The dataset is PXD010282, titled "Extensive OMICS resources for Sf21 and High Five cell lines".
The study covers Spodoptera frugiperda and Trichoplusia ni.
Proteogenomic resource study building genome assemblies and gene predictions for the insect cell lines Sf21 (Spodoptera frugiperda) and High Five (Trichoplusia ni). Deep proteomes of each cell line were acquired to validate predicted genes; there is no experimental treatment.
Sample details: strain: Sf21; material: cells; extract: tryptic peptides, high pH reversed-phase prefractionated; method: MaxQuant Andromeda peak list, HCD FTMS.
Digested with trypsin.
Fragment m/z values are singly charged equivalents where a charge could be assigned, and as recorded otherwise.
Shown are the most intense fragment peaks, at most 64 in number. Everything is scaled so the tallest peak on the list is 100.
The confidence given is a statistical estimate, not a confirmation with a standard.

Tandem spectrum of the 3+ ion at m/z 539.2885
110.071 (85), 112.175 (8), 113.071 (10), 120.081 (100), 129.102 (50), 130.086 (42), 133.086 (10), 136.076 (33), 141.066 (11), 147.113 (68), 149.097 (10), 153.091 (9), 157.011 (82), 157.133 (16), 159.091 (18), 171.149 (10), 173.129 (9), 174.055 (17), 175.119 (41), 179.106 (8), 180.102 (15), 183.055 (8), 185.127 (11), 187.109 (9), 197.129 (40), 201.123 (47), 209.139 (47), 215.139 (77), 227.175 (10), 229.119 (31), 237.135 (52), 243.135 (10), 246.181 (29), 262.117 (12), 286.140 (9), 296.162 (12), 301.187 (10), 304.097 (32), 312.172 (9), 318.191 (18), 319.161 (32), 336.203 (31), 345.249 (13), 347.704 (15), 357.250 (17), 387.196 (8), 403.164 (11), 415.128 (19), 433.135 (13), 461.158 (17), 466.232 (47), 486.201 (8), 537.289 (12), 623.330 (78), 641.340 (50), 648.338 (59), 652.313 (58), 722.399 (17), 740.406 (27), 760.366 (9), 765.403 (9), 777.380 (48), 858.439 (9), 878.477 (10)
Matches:
- HVVFGTVVEGMDVVK (prob. 99%)
PTMs: none | Calculated monoisotopic mass: 1614.8440 Da | Error: -0.2 ppm | Explained intensity: 57% | Backbone bonds with an ion: 10 of 14
Assigned peaks: 110.071 H immonium, 120.081 F immonium, 129.102 y1-H2O+, 130.086 y1-NH3+, 147.113 y1+, 173.129 y3++, 201.123 internal-TV, 209.139 a2+, 229.119 internal-VE, 237.135 b2+, 246.181 y2+, 286.140 internal-VEG, 296.162 y5++, 304.097 internal-GMD, 318.191 b3-H2O+, 336.203 b3+, 345.249 y3+, 403.164 internal-GMDV, 433.135 internal-EGMD, 623.330 b6-H2O+, 641.340 b6+, 648.338 y6+, 722.399 b7-H2O+, 740.406 b7+, 777.380 y7+, 858.439 y8-H2O+